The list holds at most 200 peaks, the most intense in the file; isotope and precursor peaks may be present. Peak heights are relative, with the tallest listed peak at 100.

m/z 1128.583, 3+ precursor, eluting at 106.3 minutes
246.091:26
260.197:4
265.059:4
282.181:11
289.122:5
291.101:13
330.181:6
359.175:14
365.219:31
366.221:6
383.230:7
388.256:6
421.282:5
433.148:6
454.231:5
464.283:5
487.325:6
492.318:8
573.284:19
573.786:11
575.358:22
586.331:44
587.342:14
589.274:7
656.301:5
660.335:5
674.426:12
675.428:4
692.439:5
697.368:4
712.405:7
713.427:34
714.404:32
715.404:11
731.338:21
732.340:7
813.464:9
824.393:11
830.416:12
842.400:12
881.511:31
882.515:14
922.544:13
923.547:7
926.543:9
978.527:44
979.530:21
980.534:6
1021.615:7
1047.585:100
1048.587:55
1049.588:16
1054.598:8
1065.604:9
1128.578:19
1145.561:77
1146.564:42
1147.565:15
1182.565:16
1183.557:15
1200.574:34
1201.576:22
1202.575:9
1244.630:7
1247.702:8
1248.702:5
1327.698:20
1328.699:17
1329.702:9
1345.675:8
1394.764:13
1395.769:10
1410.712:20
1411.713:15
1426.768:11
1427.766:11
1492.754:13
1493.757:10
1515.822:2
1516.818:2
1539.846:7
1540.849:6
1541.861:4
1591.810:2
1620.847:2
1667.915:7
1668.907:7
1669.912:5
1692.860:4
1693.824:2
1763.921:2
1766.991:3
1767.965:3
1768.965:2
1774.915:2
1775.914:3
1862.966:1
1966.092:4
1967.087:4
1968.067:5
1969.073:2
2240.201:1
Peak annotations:
260.197 → y2 +LK
388.256 → y3 +Q
487.325 → y4 +V
713.427 → y6 +PE
881.511 → y8 +PA
1145.561 → y10 +PS[Phospho]
573.284 → y10 2+
1244.630 → y11 +V
1345.675 → y12 +T
1492.754 → y13 +F
1591.810 → y14 +V
1692.860 → y15 +T
246.091 → b2 +MN
359.175 → b3 +I
731.338 → b7
1200.574 → b11
1410.712 → b13 +PL
1620.847 → b15 +PL
1047.585 → y10-H3PO4
1247.702 → y12-H3PO4
1394.764 → y13-H3PO4
1182.565 → b11-H2O
1774.915 → b17-H2O
1128.578 → prec 3+
265.059 → int. PS[Phospho]
282.181 → int. PLA
383.230 → int. PLAT
421.282 → int. PLPL
433.148 → int. PS[Phospho]PA
454.231 → int. PEVQ
492.318 → int. PLPLA
656.301 → int. PSTSPW
573.786 → y10 2+ M+1
732.340 → b7 M+1
882.515 → y8 M+1
1048.587 → y10-H3PO4 M+1
1049.588 → y10-H3PO4 M+2
1146.564 → y10 M+1
1147.565 → y10 M+2
1201.576 → b11 M+1
1202.575 → b11 M+2
1248.702 → y12-H3PO4 M+1
1395.769 → y13-H3PO4 M+1
1411.713 → b13 M+1
1493.757 → y13 M+1
1775.914 → b17-H2O M+1
Candidate: MNIPSTSPWSVPLPLATVFTVPS[Phospho]PAPEVQLK
Probability correct: 99%
Next best: none close
Mods: phosphorylation on S23; Chemical formula: C154H244N35O46PS; Backbone bonds with an ion: 17 of 30; From protein: Nuclear pore complex protein Nup98-Nup96 (Nup98, Q6PFD9); Location: 1076-1106; Organism: Mus musculus; Stretches of unproven order: M1-N2, P4-S7, P8-V11, P12-L13, P14-L15, P22-S23, P24-A25, P26-E27, L30-K31

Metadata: Sample organism: Mus musculus. Digestion protease: trypsin. The fragmentation method was HCD, and the measurements were made on Q Exactive HF-X.